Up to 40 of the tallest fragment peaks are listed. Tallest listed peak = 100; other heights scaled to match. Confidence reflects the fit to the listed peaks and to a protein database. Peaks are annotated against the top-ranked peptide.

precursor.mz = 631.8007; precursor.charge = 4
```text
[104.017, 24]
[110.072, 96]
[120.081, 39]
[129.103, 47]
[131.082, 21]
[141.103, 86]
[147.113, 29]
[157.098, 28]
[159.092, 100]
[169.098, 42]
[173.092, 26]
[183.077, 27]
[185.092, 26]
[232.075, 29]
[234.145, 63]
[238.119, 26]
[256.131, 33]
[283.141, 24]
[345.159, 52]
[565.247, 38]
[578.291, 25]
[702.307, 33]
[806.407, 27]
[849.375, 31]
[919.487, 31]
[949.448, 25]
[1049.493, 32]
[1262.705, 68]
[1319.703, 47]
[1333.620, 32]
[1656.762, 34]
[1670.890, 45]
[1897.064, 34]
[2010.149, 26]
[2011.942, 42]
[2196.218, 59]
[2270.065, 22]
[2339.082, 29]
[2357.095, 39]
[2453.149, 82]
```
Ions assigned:
ion	m/z
H immonium	110.072
F immonium	120.081
y(1)-H2O	129.103
a(2)	141.103
y(1)	147.113
internal PS-CO	157.098
W immonium	159.092
b(2)	169.098
y(3)-H2O(2+)	173.092
internal PS	185.092
y(2)	234.145
b(3)-H2O	238.119
b(3)	256.131
internal SAW	345.159
y(5)	565.247
y(6)	702.307
y(7)	849.375
y(15)(2+)	949.448
y(9)	1049.493
y(11)	1333.620
y(13)	1656.762
y(16)	2011.942
y(19)-NH3	2339.082
y(20)	2453.149
Putative peptide: APSAWNLQHWHFTVFHSDESK, probability 99%
Modified residues: none
Calculated mass: 2523.1720 Da
Mass error: +0.7 ppm
Intensity explained: 66%
Bonds covered: 13 of 20
Protein match: Putative NAD(P)H nitroreductase YodC (yodC, P81102)
Position in protein: 38-58

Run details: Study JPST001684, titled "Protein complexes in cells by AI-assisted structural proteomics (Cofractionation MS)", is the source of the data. In terms of species, the sample is from Bacillus subtilis subsp. subtilis str. 168. The proteins had been digested by trypsin. Instrument for these spectra: Q Exactive.